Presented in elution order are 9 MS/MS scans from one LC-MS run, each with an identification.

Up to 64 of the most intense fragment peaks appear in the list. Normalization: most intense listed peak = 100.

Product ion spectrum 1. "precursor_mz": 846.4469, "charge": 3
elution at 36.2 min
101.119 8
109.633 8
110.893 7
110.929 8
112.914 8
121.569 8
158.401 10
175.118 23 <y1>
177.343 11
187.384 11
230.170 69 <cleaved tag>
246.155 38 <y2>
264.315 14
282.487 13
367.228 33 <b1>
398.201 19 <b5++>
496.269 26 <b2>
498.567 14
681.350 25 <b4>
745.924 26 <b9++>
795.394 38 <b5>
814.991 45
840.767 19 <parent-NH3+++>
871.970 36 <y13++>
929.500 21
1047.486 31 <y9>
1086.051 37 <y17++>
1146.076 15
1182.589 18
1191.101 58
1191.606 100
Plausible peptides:
- (+229.16)-HEANNPQLK(+229.16)EGLQNMEAR	fairly high
Backbone bonds with an ion: 7 of 17; Source protein: Stress-induced-phosphoprotein 1 (STIP1, A0ABI8AM07); Protein positions: 101-118; Protein's organism: Felis catus

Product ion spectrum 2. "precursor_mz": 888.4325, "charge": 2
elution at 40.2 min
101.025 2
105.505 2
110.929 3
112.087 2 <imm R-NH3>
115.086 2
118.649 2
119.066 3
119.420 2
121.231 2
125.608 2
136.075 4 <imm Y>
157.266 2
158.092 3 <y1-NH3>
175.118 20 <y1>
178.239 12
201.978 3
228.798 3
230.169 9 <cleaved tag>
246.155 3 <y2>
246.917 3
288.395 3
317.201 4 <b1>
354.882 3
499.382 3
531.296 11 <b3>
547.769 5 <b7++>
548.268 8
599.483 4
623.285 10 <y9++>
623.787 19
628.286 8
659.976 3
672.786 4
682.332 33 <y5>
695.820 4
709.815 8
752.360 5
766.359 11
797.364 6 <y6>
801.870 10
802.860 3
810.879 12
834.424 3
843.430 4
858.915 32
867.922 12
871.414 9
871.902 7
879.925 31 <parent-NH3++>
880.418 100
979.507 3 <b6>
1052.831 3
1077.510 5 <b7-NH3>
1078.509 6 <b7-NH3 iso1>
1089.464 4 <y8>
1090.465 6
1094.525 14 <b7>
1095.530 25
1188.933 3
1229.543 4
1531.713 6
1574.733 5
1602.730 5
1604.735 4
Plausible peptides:
- (+229.16)-SVDRYEDC(+57.02)YLAR	high
Backbone bonds with an ion: 7 of 11; Source protein: Serotransferrin (TF, A0ABI7XZV6); Protein positions: 258-269; Protein's organism: Felis catus

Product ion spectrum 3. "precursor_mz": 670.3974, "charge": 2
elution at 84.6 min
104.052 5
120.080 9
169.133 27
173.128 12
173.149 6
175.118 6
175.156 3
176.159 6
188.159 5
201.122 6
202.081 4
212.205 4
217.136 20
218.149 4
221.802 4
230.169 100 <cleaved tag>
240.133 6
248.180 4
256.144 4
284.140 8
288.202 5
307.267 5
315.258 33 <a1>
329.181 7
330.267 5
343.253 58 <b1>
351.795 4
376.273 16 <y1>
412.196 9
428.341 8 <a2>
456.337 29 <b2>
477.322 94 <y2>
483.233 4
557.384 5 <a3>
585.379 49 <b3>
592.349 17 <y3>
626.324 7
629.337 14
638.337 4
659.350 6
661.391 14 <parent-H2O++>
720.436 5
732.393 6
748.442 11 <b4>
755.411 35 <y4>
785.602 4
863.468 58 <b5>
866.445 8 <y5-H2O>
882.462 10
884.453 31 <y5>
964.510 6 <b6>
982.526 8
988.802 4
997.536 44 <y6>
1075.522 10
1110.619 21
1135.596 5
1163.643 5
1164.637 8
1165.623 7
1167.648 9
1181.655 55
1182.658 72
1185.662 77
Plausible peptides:
- (+229.16)-LLEYDTK(+229.16)	high
Backbone bonds with an ion: 6 of 6; Source protein: Adipocyte plasma membrane-associated protein (APMAP, A0ABI7VY13); Protein positions: 310-316; Protein's organism: Felis catus

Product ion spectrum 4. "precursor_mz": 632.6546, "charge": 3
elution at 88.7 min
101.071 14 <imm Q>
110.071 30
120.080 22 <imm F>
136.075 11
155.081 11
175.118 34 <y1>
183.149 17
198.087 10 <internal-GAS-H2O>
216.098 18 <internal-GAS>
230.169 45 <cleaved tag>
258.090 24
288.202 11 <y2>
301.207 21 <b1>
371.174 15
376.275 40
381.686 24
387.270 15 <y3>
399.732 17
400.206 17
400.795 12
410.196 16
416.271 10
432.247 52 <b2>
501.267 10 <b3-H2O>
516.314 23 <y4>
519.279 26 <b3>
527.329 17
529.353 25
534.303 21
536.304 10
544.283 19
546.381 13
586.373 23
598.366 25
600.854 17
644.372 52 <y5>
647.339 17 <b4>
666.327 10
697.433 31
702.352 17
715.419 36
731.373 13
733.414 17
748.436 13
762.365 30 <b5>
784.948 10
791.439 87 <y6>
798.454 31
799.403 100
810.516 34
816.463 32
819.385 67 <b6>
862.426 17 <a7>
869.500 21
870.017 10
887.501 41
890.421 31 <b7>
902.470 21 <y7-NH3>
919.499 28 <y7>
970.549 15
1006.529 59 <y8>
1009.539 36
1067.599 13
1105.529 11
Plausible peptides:
- (+229.16)-AMSQDGASQFQEVIR	high
Backbone bonds with an ion: 14 of 14; Source protein: UTP--glucose-1-phosphate uridylyltransferase (UGP2, A0ABI7VS35); Protein positions: 11-25; Protein's organism: Felis catus

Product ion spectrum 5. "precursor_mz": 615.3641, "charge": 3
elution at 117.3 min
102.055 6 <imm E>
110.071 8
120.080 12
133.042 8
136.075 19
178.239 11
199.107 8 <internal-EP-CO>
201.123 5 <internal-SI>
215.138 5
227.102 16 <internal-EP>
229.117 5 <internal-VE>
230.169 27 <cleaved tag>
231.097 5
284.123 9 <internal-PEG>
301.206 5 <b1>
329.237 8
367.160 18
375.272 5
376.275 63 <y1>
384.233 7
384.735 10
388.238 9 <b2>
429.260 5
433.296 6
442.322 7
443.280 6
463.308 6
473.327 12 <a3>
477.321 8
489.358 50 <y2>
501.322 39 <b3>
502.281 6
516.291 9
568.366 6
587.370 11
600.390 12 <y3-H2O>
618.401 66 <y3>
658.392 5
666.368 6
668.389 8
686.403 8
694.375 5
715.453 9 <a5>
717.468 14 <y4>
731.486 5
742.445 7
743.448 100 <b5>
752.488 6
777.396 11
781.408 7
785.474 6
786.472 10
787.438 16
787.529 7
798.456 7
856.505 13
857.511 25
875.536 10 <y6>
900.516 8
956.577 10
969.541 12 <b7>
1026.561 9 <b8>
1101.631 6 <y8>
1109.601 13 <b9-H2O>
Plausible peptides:
- (+229.16)-ASILEPEGTVEIK(+229.16)	high
Backbone bonds with an ion: 10 of 12; Source protein: acetyl-CoA carboxylase (ACACB, A0ABI8AE72); Protein positions: 2224-2236; Protein's organism: Felis catus

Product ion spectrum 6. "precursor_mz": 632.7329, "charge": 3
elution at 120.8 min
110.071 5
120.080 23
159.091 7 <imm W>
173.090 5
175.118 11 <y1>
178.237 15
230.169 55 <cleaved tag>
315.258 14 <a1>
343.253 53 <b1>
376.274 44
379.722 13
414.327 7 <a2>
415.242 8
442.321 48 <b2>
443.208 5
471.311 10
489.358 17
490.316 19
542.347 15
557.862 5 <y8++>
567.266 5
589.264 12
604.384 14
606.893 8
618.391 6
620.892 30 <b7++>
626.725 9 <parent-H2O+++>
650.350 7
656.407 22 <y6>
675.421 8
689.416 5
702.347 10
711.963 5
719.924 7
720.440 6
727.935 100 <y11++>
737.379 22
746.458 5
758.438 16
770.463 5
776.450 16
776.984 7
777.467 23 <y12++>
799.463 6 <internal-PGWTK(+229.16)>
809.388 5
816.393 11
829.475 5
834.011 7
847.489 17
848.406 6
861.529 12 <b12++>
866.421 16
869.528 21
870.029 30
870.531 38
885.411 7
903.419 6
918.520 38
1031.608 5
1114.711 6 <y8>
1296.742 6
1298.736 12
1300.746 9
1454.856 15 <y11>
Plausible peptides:
- (+229.16)-LVPGWTK(+229.16)PITIGR	fairly high
Backbone bonds with an ion: 5 of 12; Source protein: Isocitrate dehydrogenase [NADP] (IDH2, A0ABI7YM89); Protein positions: 160-172; Protein's organism: Felis catus
Likely also present: (+229.16)-LQAFSAAIESC(+57.02)NK(+229.16) (3+, m/z 633.01): y1 376.274, b2 471.311, y2 490.316, b3 542.347, y3 650.350, b4 689.416, y4 737.379, b5 776.450, b6 847.489, y5 866.421, b7 918.520, b8 1031.608

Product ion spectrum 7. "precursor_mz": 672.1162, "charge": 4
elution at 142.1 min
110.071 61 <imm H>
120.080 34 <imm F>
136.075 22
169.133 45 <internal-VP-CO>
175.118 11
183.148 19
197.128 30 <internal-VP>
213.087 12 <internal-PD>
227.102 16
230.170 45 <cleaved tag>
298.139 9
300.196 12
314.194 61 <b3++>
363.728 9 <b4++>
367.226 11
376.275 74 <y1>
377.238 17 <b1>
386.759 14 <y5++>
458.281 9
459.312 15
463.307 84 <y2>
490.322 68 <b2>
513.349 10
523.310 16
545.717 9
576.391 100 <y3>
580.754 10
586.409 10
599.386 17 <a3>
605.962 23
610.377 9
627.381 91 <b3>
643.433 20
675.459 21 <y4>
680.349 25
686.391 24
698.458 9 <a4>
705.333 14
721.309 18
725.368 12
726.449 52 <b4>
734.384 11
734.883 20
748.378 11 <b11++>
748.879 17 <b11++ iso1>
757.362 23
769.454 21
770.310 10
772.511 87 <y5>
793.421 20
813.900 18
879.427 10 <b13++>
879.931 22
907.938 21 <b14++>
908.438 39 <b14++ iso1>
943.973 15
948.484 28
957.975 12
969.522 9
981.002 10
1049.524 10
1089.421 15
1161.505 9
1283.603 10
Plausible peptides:
- (+229.16)-FLHVPDTFDGHFDGVPVLSK(+229.16)	high
Backbone bonds with an ion: 12 of 19; Source protein: Inter-alpha-trypsin inhibitor heavy chain 2 (ITIH2, A0ABI7Y5K4); Protein positions: 223-242; Protein's organism: Felis catus

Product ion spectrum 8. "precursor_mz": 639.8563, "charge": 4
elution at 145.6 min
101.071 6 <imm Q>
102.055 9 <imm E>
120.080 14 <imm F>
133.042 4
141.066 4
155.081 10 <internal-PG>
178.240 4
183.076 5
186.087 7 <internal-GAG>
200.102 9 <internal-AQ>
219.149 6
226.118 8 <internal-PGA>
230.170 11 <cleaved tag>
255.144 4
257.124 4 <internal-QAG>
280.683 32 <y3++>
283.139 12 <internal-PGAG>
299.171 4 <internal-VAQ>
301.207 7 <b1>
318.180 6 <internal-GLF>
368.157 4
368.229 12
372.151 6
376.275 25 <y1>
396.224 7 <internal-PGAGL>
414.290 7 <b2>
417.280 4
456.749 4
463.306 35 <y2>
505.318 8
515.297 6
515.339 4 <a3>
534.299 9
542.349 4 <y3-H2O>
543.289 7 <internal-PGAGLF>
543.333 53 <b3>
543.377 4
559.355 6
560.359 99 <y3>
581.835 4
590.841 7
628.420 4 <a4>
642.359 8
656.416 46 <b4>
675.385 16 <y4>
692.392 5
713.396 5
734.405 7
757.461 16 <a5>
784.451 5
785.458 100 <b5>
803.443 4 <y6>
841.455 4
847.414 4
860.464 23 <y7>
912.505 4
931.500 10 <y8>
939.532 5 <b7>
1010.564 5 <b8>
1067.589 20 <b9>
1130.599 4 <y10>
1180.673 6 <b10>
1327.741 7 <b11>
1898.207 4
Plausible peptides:
- (+229.16)-ALELEPGAGLFVAQAGGADPSK(+229.16)	high
Backbone bonds with an ion: 18 of 21; Source protein: Thrombospondin-like N-terminal domain-containing protein (COL18A1, A0ABI7ZPG2); Protein positions: 380-401; Protein's organism: Felis catus

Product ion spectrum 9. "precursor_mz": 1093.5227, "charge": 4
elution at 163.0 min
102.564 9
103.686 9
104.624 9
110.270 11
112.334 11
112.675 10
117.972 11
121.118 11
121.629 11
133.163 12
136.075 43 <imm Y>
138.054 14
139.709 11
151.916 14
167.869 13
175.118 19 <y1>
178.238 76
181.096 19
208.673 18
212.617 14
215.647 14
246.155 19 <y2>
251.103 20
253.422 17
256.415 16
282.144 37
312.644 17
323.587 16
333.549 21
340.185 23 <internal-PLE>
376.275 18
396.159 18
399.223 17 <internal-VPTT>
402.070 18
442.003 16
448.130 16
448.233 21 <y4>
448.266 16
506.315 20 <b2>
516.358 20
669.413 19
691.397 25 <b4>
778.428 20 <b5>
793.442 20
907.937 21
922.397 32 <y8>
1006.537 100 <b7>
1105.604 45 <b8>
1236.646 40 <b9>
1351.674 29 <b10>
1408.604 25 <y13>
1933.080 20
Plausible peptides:
- (+229.16)-LYGQSLDVMDYSNVPTTVFTPLEYGC(+57.02)VGLSEEEAMAR	fairly high
Backbone bonds with an ion: 12 of 36; Source protein: thioredoxin-disulfide reductase (NADPH) (TXNRD2, A0ABI7ZIH2); Protein positions: 384-420; Protein's organism: Felis catus

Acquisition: Sample source (organism): Felis catus. Recorded for this sample: material: kidney cortex. The proteins had been digested by trypsin. Source instrument: Orbitrap Fusion Lumos.